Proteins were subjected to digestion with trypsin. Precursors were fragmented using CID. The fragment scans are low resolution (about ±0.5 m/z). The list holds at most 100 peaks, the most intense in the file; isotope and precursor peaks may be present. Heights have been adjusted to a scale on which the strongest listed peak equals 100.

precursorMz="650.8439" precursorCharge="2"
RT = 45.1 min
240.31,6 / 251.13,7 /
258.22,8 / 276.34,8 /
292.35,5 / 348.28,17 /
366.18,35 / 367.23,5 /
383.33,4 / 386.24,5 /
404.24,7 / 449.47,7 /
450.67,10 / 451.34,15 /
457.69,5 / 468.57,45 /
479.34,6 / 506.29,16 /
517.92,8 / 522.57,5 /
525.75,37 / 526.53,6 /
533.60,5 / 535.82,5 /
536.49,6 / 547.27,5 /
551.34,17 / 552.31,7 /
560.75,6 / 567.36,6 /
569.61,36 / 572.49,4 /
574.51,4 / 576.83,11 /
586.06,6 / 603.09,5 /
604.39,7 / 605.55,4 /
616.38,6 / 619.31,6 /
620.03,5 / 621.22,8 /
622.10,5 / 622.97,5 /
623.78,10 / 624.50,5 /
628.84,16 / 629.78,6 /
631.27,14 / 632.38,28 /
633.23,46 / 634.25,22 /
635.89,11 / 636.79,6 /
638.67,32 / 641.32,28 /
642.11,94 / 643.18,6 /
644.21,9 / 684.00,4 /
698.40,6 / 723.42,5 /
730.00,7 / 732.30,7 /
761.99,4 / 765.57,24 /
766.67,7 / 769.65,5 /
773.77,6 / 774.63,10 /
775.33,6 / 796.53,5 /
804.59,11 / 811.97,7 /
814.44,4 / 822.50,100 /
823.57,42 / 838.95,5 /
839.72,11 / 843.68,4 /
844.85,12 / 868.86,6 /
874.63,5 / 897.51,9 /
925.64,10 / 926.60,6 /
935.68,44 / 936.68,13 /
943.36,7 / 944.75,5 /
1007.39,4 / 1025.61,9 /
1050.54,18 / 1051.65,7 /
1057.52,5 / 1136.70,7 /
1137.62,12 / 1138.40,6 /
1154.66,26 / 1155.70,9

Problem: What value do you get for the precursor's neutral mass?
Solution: With 1.00728 as the proton mass, (m/z − 1.00728) × 2 = 1299.673 Da.

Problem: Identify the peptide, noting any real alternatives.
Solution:
1. YSDLGLTFKEK, 99%

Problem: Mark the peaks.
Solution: 822.50 (y7) | 642.11 (prec-H2O^2+) | 468.57 (y8^2+) | 935.68 (y8) | 823.57 (y7 isotope) | 525.75 (y9^2+) | 569.61 (y10^2+) | 366.18 (b3) | 1154.66 (b10) | 765.57 (y6) | 1050.54 (y9) | 551.34 (y4) | 348.28 (b3-H2O) | 451.34 (a4) | 631.27 (b6-H2O) | 936.68 (y8 isotope) | 1137.62 (y10) | 804.59 (y7-H2O) | 897.51 (b8) | 1025.61 (b9) | 1155.70 (b10 isotope) | 258.22 (y2-H2O) | 276.34 (y2) | 404.24 (y3) | 766.67 (y6 isotope) | 251.13 (b2) | 732.30 (b7-H2O) | 1051.65 (y9 isotope) | 552.31 (y4 isotope) | 479.34 (b4) | 386.24 (y3-H2O) | 367.23 (b3 isotope)

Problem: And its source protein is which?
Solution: Voltage-dependent anion-selective channel protein 2 (CGI_10008722, K1QXY2), residues 98 to 108 (not unique: other genes encoding it, 1).

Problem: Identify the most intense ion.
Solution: m/z 822.50, ion y7, the last 7 residues (GLTFKEK), charge 1+.

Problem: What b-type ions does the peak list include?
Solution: b2, b3, b4, b8, b9 and b10.

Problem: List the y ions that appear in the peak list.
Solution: y2, y3, y4, y6, y7, y8, y9 and y10.